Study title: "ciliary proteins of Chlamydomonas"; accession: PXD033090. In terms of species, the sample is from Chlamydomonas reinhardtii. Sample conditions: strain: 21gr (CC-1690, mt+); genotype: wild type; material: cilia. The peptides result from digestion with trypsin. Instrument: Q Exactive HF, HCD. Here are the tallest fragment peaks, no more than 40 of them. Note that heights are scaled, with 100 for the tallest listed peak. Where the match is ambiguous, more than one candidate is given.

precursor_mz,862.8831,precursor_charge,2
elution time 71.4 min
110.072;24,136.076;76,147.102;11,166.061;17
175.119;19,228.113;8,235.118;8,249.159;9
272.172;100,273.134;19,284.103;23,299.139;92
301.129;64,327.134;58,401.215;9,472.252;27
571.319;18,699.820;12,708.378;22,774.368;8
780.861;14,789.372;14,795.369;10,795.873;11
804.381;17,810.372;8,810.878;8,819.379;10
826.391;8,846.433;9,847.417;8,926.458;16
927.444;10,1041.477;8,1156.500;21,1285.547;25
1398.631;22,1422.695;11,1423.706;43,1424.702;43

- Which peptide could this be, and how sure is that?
  YYLEDDSMHVAEPR
Match confidence: 0.99

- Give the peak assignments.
  110.072 [imm H], 136.076 [imm Y], 175.119 [y1+], 272.172 [y2+], 299.139 [a2+], 327.134 [b2+], 401.215 [y3+], 472.252 [y4+], 571.319 [y5+], 699.820 [y12++], 708.378 [y6+], 926.458 [y8+], 1041.477 [y9+], 1156.500 [y10+], 1285.547 [y11+], 1398.631 [y12+]

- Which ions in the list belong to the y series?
  y1, y2, y3, y4, y5, y6, y8, y9, y10, y11 and y12.

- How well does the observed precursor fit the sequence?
  Calculated m/z 862.8829 implies an error of +0.3 ppm.

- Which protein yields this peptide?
  RIB72 protein (CHLRE_02g091700v5, Q8LKK4), residues 123 to 136.

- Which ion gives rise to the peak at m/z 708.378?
  m/z 708.378 is identified as y6+, representing the last 6 residues (HVAEPR), charge 1+.